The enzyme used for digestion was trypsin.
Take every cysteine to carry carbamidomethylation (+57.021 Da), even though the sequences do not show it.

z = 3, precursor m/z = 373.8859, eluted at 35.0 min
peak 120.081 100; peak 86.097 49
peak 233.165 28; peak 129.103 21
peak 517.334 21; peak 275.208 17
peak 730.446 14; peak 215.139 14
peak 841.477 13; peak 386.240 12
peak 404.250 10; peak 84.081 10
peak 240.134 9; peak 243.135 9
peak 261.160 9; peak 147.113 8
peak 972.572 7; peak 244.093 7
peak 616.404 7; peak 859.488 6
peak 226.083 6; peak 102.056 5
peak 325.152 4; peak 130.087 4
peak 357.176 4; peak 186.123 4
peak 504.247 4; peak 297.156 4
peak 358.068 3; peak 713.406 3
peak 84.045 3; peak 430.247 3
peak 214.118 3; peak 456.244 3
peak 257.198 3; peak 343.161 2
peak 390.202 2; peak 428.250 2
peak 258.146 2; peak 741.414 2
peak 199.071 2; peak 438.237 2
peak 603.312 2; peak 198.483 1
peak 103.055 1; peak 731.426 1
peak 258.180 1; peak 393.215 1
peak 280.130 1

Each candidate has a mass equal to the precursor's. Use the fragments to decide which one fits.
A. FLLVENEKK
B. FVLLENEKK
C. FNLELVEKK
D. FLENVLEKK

D, peptide FLENVLEKK.

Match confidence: very strong, 99%
Peak annotations: 147.113 = y1; 275.208 = y2; 404.250 = y3; 517.334 = y4; 616.404 = y5; 730.446 = y6; 859.488 = y7; 430.247 = y7 2+; 972.572 = y8; 261.160 = b2; 390.202 = b3; 504.247 = b4; 603.312 = b5; 129.103 = y1-H2O; 130.087 = y1-NH3; 257.198 = y2-H2O; 258.180 = y2-NH3; 386.240 = y3-H2O; 841.477 = y7-H2O; 233.165 = a2; 186.123 = int. NV-CO; 214.118 = int. NV; 215.139 = int. LE-CO; 226.083 = int. EN-H2O; 240.134 = int. EK-H2O; 243.135 = int. LE; 244.093 = int. EN; 258.146 = int. EK; 325.152 = int. ENV-H2O; 343.161 = int. ENV; 357.176 = int. LEN; 456.244 = int. LENV; 84.045 = imm(E-H2O); 84.081 = imm(K-NH3); 86.097 = imm(L/I); 102.056 = imm(E); 120.081 = imm(F)